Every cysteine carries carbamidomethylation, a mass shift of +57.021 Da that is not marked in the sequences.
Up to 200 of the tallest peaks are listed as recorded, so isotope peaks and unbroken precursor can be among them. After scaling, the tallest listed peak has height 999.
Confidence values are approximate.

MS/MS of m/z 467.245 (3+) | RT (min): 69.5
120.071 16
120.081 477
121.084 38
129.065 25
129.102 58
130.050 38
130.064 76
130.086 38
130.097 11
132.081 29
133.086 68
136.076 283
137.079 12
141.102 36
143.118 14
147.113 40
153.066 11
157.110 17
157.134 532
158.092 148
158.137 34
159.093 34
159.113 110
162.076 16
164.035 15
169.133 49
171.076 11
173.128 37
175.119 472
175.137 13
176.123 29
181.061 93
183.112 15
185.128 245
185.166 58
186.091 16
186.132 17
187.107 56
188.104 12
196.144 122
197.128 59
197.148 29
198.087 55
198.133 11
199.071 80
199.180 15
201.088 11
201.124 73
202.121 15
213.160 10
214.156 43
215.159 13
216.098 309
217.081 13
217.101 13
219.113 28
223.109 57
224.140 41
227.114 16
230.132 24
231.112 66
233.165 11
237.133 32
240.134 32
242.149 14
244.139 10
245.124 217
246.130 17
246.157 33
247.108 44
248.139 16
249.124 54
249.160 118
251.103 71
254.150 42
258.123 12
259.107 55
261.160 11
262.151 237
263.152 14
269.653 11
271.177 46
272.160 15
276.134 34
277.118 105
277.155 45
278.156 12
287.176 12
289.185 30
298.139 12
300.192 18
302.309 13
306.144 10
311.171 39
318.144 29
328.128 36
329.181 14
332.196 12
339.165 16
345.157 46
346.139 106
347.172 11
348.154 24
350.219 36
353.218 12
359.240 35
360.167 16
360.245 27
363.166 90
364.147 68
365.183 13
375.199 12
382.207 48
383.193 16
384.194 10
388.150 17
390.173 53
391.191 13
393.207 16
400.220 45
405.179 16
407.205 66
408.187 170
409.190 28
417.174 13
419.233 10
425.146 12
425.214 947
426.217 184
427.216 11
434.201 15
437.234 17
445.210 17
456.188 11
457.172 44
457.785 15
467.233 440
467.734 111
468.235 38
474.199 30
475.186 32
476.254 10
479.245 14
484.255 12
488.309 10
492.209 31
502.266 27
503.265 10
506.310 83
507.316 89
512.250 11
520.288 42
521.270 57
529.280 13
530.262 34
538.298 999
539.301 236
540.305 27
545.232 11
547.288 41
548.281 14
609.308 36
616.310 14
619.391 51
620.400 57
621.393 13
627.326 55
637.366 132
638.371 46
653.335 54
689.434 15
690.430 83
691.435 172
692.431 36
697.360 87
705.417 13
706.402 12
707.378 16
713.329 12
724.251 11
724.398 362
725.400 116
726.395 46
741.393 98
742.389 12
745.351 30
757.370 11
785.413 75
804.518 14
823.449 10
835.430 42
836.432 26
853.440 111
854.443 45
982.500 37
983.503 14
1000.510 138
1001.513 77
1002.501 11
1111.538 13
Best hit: ALSQFESVIYSR (prob. 0.99)
Formula: C63H98N16O20
Monoisotopic mass: 1398.7143 Da
Explained intensity: 68%
Taxon: Mus musculus
Neutral mass: 1398.713 Da
Ion assignments:
  175.119 y1 +R
  262.151 y2 +S
  425.214 y3 +Y
  538.298 y4 +I
  269.653 y4^2
  637.366 y5 +V
  724.398 y6 +S
  853.440 y7 +E
  1000.510 y8 +F
  185.128 b2 +AL
  272.160 b3 +S
  400.220 b4 +Q
  547.288 b5 +F
  157.110 y1-H2O
  158.092 y1-NH3
  244.139 y2-H2O
  245.124 y2-NH3
  407.205 y3-H2O
  408.187 y3-NH3
  520.288 y4-H2O
  521.270 y4-NH3
  707.378 y6-NH3
  835.430 y7-H2O
  982.500 y8-H2O
  1111.538 y9-NH3
  254.150 b3-H2O
  382.207 b4-H2O
  383.193 b4-NH3
  529.280 b5-H2O
  530.262 b5-NH3
  745.351 b7-H2O
  157.134 a2
  159.113 int. SV-CO
  173.128 int. LS-CO
  183.112 int. LS-H2O
  185.166 int. VI-CO
  187.107 int. SV
  188.104 int. SQ-CO
  198.087 int. SQ-H2O
  199.071 int. ES-H2O
  201.124 int. LS
  213.160 int. VI
  216.098 int. SQ
  217.081 int. ES
  223.109 int. YS-CO
  248.139 int. QF-CO
  249.124 int. FE-CO
  249.160 int. IY-CO
  251.103 int. YS
  259.107 int. FE-H2O
  276.134 int. QF
  277.118 int. FE
  277.155 int. IY
  300.192 int. SVI
  311.171 int. LSQ-H2O
  329.181 int. LSQ
  345.157 int. SQF-H2O
  363.166 int. SQF
  405.179 int. QFE
  492.209 int. SQFE
  120.081 imm F
  136.076 imm Y
  121.084 imm F M+1
  137.079 imm Y M+1
  158.137 a2 M+1
  176.123 y1 M+1
  186.132 b2 M+1
  217.101 int. SQ M+1
  246.130 y2-NH3 M+1
  263.152 y2 M+1
  278.156 int. IY M+1
  409.190 y3-NH3 M+1
  426.217 y3 M+1
  427.216 y3 M+2
  539.301 y4 M+1
  540.305 y4 M+2
  638.371 y5 M+1
  725.400 y6 M+1
  836.432 y7-H2O M+1
  854.443 y7 M+1
  983.503 y8-H2O M+1
  1001.513 y8 M+1

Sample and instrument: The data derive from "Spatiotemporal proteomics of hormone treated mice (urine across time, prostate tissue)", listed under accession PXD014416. The biological material was derived from Mus musculus. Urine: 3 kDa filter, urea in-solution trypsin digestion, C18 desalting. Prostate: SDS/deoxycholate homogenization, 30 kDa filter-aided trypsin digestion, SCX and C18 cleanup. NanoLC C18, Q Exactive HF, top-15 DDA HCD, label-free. Sample details: material: prostate; treatment: untreated; time: 8 weeks. Enzymatic digestion was performed using trypsin. Note that fragmentation was by HCD.